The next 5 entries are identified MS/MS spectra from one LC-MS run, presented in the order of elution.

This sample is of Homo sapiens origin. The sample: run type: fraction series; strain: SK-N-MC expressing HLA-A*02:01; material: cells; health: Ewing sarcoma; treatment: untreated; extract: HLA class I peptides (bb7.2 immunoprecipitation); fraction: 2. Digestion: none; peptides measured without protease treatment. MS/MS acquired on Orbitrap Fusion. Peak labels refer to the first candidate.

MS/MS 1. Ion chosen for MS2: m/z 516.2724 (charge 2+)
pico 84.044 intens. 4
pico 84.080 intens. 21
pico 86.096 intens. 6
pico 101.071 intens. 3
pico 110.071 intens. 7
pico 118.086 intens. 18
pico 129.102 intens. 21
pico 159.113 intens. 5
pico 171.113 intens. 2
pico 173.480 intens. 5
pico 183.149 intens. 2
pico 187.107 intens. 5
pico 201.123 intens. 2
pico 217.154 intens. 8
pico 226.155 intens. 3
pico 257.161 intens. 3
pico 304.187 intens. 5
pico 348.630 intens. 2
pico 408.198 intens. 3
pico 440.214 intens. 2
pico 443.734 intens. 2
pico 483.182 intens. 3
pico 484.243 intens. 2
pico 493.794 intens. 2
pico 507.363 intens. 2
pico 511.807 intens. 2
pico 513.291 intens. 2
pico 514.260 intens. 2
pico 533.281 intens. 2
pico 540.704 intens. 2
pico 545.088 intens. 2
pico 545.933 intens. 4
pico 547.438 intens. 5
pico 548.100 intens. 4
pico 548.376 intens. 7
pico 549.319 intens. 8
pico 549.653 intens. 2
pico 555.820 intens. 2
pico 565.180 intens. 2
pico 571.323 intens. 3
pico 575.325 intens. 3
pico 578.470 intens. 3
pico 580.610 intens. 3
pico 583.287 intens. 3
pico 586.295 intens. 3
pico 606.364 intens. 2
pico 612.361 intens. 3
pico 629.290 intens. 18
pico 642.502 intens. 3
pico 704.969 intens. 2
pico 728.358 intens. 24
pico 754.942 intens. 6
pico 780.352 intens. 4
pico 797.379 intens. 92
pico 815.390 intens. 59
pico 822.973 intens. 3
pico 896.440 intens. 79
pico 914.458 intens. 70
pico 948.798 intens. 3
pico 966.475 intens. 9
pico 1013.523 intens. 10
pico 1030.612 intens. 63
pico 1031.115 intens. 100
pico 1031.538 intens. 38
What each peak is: 118.086 (y1 +V), 217.154 (y2 +V), 304.187 (y3 +S), 257.161 (b2 +KQ), 514.260 (b4 +QE), 629.290 (b5 +D), 728.358 (b6 +V), 815.390 (b7 +S), 408.198 (b7(2+)), 914.458 (b8 +V), 797.379 (b7-H2O), 896.440 (b8-H2O), 1031.538 (prec), 159.113 (internal VS-CO), 187.107 (internal VS), 84.044 (immonium E-H2O), 84.080 (immonium K-NH3), 101.071 (immonium Q)
Proposed sequence: KQQEDVSVV
Estimated probability: 0.99

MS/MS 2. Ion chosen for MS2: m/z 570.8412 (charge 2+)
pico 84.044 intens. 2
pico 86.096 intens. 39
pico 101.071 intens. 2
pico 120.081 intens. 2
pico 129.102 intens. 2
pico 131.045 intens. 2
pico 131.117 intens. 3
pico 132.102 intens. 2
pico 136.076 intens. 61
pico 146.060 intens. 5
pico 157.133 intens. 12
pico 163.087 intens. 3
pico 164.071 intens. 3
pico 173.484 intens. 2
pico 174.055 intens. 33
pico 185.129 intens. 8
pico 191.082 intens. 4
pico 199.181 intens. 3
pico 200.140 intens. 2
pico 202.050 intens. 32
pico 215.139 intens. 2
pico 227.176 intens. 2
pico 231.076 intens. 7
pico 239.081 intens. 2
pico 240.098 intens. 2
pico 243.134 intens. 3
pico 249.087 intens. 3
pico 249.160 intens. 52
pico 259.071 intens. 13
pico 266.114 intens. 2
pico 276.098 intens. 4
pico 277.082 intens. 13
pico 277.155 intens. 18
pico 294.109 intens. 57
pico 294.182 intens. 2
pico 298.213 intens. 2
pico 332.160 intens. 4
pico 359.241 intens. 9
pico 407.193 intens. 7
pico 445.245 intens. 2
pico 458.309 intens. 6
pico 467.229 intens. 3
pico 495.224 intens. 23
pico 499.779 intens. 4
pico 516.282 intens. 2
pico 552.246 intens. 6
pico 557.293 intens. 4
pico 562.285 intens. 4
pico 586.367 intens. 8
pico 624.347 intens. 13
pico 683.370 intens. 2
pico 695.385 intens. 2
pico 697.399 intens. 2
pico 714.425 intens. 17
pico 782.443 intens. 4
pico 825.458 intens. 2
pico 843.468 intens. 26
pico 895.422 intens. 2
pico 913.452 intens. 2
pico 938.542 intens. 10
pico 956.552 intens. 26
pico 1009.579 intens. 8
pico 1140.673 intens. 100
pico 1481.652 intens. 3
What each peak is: 132.102 (y1 +L), 359.241 (y3 +RA), 458.309 (y4 +V), 586.367 (y5 +Q), 714.425 (y6 +Q), 843.468 (y7 +E), 956.552 (y8 +L), 185.129 (b2 +AL), 298.213 (b3 +L), 683.370 (b6 +EQQ), 782.443 (b7 +V), 938.542 (b8 +R), 1009.579 (b9 +A), 697.399 (y6-NH3), 825.458 (y7-H2O), 157.133 (a2), 1140.673 (prec), 84.044 (immonium E-H2O), 86.096 (immonium L/I), 101.071 (immonium Q)
Proposed sequence: ALLEQQVRAL
Estimated probability: 0.99

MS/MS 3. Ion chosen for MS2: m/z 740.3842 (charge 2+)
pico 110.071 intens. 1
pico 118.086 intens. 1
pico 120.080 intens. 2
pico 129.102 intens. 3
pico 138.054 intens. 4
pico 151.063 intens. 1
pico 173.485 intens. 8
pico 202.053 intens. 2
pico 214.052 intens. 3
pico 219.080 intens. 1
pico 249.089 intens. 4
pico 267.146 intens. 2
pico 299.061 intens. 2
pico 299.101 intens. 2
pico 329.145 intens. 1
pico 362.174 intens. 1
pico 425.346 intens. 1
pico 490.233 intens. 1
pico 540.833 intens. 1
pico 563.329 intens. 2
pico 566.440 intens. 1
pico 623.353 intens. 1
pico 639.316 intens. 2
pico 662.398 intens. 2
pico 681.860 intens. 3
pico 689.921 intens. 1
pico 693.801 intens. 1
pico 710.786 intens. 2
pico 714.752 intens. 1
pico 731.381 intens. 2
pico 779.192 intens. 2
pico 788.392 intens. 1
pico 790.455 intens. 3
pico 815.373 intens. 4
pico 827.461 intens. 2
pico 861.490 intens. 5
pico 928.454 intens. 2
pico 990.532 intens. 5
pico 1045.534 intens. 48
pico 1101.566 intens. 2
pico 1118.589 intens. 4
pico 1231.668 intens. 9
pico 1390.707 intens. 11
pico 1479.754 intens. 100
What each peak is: 563.329 (y5), 662.398 (y6 +V), 790.455 (y7 +Q), 861.490 (y8 +A), 990.532 (y9 +E), 1118.589 (y10 +Q), 1231.668 (y11 +L), 249.089 (b2 +TM[Oxidation]), 362.174 (b3 +L), 490.233 (b4 +Q), 639.316 (b11(2+)), 1390.707 (b12 +L), 1101.566 (y10-NH3), 731.381 (prec-H2O(2+)), 1479.754 (prec), 329.145 (internal QEA), 120.080 (immonium F)
Proposed sequence: TM[Oxidation]LQEAQVFRGLA
Estimated probability: 0.99

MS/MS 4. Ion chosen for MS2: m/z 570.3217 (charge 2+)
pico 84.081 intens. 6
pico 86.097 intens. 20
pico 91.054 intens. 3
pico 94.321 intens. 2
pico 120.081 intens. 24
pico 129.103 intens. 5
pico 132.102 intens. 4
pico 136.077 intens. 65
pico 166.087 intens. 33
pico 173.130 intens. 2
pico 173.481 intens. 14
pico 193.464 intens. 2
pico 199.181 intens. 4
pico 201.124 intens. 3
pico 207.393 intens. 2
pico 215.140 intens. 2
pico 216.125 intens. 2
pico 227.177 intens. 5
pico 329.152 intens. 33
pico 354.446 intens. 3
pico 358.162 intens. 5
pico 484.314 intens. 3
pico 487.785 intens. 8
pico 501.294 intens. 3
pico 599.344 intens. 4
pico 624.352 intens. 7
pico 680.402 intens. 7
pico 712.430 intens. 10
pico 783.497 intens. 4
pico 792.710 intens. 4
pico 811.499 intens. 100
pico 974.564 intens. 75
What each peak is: 166.087 (y1 +F), 329.152 (y2 +Y), 484.314 (b4), 599.344 (b5 +D), 712.430 (b6 +L), 811.499 (b7 +V), 974.564 (b8 +Y), 487.785 (b8(2+)), 199.181 (internal LL-CO), 227.177 (internal LL), 358.162 (internal LED), 84.081 (immonium K-NH3), 86.097 (immonium L/I), 120.081 (immonium F), 136.077 (immonium Y)
Proposed sequence: KLLEDLVYF
Estimated probability: 0.99

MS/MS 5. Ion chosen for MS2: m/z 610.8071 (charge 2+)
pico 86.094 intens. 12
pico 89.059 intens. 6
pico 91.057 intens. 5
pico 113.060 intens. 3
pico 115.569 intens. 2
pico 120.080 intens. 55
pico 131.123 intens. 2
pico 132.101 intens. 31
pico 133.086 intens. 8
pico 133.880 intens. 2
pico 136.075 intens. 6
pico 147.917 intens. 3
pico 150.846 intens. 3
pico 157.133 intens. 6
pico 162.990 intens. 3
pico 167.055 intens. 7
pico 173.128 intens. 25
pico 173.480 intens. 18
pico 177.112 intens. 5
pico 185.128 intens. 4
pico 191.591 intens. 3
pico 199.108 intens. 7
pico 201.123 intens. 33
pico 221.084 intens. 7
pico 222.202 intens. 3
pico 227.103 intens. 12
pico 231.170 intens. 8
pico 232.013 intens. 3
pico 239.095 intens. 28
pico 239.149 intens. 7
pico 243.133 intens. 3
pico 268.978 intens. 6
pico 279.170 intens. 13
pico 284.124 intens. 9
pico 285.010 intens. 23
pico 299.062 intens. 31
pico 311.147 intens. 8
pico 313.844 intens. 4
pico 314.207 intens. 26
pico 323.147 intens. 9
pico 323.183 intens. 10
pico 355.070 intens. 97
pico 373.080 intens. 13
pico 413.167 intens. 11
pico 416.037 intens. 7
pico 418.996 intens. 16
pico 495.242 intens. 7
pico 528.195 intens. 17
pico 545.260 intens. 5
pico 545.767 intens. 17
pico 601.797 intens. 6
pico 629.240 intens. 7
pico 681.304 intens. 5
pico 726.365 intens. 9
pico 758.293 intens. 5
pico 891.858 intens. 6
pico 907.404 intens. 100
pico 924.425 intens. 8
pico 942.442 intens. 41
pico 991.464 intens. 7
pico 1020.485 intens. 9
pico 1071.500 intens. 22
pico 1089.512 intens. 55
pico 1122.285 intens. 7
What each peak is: 132.101 (y1 +L), 279.170 (y2 +F), 495.242 (y4 +DT), 681.304 (y6 +GE), 907.404 (y8 +PE), 1020.485 (y9 +L), 201.123 (b2 +SL), 314.207 (b3 +L), 726.365 (b7), 942.442 (b9 +DT), 1089.512 (b10 +F), 924.425 (b9-H2O), 1071.500 (b10-H2O), 173.128 (a2), 601.797 (prec-H2O(2+)), 199.108 (internal PE-CO), 227.103 (internal PE), 284.124 (internal PEG), 413.167 (internal PEGE), 528.195 (internal PEGED), 629.240 (internal PEGEDT), 86.094 (immonium L/I), 120.080 (immonium F)
Proposed sequence: SLLPEGEDTFL
Estimated probability: 0.99